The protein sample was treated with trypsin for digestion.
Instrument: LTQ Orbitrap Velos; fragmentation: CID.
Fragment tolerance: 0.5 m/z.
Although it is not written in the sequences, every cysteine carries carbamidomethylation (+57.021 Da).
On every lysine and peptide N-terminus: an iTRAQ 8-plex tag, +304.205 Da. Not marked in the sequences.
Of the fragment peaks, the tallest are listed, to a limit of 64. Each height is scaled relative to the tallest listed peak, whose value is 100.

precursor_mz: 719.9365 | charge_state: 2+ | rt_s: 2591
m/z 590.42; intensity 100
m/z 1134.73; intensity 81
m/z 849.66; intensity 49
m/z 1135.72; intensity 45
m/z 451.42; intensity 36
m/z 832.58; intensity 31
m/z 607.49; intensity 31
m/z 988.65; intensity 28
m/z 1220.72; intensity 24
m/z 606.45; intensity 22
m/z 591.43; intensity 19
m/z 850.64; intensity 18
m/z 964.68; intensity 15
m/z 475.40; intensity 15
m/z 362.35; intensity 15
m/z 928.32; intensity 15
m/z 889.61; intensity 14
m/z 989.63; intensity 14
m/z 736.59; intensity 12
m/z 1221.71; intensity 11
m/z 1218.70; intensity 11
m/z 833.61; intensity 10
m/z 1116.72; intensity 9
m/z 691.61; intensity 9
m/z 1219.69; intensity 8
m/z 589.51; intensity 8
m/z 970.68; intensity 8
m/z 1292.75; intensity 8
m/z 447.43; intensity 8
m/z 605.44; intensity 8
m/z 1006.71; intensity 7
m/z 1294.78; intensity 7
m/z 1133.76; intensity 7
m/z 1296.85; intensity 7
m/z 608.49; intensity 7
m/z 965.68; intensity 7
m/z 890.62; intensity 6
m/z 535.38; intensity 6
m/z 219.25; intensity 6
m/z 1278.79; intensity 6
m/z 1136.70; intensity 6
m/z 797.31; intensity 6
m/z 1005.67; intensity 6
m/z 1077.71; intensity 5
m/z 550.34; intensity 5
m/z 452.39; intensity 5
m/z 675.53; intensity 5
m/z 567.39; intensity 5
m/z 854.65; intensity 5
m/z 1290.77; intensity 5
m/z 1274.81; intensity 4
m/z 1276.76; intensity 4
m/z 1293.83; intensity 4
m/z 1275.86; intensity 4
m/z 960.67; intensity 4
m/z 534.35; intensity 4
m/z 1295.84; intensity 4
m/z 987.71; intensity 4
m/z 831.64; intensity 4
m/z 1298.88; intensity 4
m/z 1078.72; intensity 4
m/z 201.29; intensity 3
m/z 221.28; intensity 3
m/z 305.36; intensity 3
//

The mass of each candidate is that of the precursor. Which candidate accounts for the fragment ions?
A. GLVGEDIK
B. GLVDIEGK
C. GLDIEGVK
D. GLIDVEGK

(C)
Matched b and y ions: 6 for A, 6 for B, 13 for C and 7 for D.

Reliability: almost certain
Peaks accounted for: y1 451.42 | y2 550.34 | y3 607.49 | y4 736.59 | y5 849.66 | y6 964.68 | y7 1077.71 | b1 362.35 | b2 475.40 | b3 590.42 | b5 832.58 | b6 889.61 | b7 988.65 | y3-H2O 589.51 | y5-H2O 831.64 | b7-H2O 970.68 | a2 447.43 | a4 675.53 | a7 960.67 | y1 isotope 452.39 | b3 isotope 591.43 | y3 isotope 608.49 | b5 isotope 833.61 | y5 isotope 850.64 | b6 isotope 890.62 | y6 isotope 965.68 | b7 isotope 989.63 | y7 isotope 1078.72